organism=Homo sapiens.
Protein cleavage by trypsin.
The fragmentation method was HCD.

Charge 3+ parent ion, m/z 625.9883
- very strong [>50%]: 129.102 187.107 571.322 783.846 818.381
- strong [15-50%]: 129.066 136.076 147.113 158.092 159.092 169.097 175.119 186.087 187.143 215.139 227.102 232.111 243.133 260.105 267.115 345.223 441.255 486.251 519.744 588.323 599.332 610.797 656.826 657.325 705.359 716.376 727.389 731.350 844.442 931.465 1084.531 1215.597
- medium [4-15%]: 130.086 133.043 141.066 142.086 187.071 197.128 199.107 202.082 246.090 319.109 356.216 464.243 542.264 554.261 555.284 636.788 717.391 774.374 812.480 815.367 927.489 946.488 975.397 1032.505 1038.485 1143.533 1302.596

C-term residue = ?
That is arginine (R).

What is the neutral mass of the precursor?
M = (m/z − 1.00728) × 3 = 1874.943 Da.

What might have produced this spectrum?
GRQVFQQTISC(cam)PEGLR
ID confidence: 0.99

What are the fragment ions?
133.043	imm. C(cam)
158.092	y1-NH3
175.119	y1
345.223	y3
441.255	b4
464.243	b8-H2O++
571.322	y5
588.323	b5
716.376	b6
731.350	y6
818.381	y7
844.442	b7
931.465	y8
1032.505	y9
1143.533	y10-NH3

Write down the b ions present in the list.
b4, b5, b6 and b7.

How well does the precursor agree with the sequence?
The calculated m/z comes out at 625.9880, for an error of +0.5 ppm.

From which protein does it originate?
Interferon regulatory factor 3 (IRF3, Q14653), residues 212 to 227.

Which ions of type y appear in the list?
y1, y3, y5, y6, y7, y8 and y9.